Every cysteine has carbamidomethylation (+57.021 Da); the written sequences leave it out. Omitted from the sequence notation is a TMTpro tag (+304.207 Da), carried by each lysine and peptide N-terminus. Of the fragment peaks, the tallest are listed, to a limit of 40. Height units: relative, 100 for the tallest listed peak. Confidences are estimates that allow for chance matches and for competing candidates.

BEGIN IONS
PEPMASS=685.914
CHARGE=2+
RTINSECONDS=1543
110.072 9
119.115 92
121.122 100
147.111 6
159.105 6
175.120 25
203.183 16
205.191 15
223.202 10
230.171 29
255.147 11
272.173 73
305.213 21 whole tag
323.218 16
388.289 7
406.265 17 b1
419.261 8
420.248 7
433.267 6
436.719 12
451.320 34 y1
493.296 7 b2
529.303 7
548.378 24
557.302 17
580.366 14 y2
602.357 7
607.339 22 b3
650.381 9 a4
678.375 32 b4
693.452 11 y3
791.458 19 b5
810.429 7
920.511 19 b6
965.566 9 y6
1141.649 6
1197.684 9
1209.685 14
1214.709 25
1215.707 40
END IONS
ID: TSNALEK
Est. probability: 0.99
Lower-ranked matches: -
Modified residues: only the fixed ones
Molecular formula: C47[13C]14H105N11[15N]4O19
Explained intensity: 26%
Cleavages seen: 6 of 6
Protein: Stromal membrane-associated protein 2 (Smap2, Q7TN29)
Measured neutral mass: 1369.813 Da
Order not fixed by the main ion series: none

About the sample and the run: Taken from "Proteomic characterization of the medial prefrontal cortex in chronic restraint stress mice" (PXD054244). Derived from Mus musculus. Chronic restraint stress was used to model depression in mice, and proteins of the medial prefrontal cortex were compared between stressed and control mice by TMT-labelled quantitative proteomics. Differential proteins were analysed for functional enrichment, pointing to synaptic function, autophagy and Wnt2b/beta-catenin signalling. Sample conditions: material: medial prefrontal cortex. The proteins underwent trypsin digestion. The mass spectrometer was Orbitrap Fusion Lumos.